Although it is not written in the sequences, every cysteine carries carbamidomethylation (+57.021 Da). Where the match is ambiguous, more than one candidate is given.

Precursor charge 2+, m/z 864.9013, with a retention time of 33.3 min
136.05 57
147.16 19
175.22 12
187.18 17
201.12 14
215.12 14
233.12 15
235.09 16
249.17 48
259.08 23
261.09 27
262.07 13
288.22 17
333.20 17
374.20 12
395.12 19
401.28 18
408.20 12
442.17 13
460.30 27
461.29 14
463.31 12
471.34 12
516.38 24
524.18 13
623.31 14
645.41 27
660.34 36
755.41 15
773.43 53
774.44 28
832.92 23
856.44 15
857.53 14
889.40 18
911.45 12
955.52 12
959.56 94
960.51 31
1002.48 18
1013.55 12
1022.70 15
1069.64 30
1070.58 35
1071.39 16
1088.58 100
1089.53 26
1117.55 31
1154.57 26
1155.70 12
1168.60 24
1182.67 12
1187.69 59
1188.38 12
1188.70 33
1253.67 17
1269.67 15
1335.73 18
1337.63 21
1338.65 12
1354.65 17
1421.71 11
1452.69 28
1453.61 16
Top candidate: GSYSM[Oxidation]VEWQEDLIR, 0.99
Chemical formula: C75H113N19O26S | Calculated monoisotopic mass: 1727.7825 Da | Precursor error: +3.2 ppm | Explained intensity: 41% | Source protein: Copper-containing nitrite reductase (Nmar_1354, A9A2L1) | Taxon: Nitrosopumilus maritimus
Assignments:
ion	m/z
y1+	175.22
y2+	288.22
y3+	401.28
y4+	516.38
y5+	645.41
y6+	773.43
y7+	959.56
y8+	1088.58
y9+	1187.69
y11+	1421.71
b4+	395.12
y6-H2O+	755.41
b5-H2O+	524.18
b6-H2O+	623.31
Y immonium	136.05
y6+ isotope	774.44
y7+ isotope	960.51
y8+ isotope	1089.53

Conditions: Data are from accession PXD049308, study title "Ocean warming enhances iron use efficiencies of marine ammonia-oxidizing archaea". This one is from Nitrosopumilus maritimus SCM1. Recorded for this sample: strain: SCM1; material: whole cells; medium: trace metal clean medium with 1 mM ammonia. Proteins were proteolysed with trypsin. MS/MS acquired on Orbitrap Fusion. Fragment masses are of low resolution, good to about 0.5 m/z.